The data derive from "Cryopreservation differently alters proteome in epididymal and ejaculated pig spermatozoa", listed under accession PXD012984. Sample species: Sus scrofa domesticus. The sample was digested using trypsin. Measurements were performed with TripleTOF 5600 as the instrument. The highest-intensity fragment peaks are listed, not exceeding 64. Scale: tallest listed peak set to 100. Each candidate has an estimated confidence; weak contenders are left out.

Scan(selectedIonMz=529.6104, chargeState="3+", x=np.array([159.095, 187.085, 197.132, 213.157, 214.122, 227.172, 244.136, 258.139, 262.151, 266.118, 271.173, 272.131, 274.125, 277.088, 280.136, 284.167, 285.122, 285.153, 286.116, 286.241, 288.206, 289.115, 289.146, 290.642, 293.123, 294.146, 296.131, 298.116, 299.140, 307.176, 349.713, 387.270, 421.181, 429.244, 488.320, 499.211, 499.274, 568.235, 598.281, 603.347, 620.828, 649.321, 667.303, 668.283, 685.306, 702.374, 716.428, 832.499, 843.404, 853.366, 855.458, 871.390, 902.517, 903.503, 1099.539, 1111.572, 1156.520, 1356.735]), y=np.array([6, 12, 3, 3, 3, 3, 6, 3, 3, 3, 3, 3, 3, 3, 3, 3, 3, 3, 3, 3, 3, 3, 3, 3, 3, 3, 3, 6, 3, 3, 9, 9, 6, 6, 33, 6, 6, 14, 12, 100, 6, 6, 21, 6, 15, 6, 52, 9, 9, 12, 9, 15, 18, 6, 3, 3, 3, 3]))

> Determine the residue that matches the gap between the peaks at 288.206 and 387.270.
The match is valine (V): gap 99.064, residue mass 99.068.

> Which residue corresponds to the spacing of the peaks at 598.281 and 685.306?
gap=87.025; residue=serine (S); residue mass=87.032

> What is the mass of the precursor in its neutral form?
The m/z less the proton mass (1.00728), all multiplied by 3, is 1585.809 Da.

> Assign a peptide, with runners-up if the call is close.
VPEANSSWLDTVIR
Certainty: 0.99

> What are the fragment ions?
159.095 imm(W); 197.132 b2; 271.173 y2-NH3; 288.206 y2; 289.115 internal NSS; 349.713 y6-H2O²⁺; 387.270 y3; 488.320 y4; 499.211 internal PEANS; 598.281 b6; 603.347 y5; 667.303 b7-H2O; 668.283 b7-NH3; 685.306 b7; 716.428 y6; 843.404 a8; 871.390 b8; 902.517 y7